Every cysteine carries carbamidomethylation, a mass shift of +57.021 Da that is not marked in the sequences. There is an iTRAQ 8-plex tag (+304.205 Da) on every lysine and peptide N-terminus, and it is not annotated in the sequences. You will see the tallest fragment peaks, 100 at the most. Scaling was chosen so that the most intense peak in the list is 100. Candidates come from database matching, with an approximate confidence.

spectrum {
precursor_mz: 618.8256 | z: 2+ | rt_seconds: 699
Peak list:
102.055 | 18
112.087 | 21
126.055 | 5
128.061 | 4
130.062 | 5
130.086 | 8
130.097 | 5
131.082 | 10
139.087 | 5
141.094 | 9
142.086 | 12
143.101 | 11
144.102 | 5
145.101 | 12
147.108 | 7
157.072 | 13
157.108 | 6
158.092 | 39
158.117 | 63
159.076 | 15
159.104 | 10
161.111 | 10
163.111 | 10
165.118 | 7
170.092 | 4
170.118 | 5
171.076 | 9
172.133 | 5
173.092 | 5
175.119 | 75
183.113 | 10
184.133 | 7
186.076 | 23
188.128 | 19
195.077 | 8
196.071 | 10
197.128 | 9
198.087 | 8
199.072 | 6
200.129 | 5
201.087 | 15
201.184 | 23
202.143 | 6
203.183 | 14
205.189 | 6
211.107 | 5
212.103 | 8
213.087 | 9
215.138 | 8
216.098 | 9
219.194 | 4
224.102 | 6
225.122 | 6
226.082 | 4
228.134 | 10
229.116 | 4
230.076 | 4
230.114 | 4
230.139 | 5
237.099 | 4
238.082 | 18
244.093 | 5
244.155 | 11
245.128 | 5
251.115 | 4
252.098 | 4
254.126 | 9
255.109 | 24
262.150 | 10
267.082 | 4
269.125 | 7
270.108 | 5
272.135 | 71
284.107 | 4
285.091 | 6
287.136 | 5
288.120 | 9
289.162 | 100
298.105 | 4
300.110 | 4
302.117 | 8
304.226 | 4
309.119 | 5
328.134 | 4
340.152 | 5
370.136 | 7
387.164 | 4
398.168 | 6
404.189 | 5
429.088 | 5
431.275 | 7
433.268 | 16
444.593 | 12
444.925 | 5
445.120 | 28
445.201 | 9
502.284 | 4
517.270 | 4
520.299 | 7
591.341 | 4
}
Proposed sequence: QSAELDNR
ID confidence: confident, 99%
Alternative assignments: none
Intensity explained: 35%; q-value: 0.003; Observed mass: 1235.637 Da; Order taken from the database: none
Assigned peaks:
mz,ion
289.16,y2
175.12,y1
272.14,y2-NH3
158.09,y1-NH3
112.09,imm(R-NH3)
102.06,imm(E)
433.27,b1
288.12,SAE internal
520.30,b2
157.11,y1-H2O
404.19,y3
270.11,SAE-H2O internal
517.27,y4
387.16,y3-NH3
502.28,b2-H2O
591.34,b3

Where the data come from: The specimen is from Rattus rattus. Sample details: material: INS-1E insulinoma cells; strain: INS-1E. Enzyme used for proteolysis: trypsin. Spectra were acquired by HCD fragmentation; the instrument was LTQ Orbitrap Velos.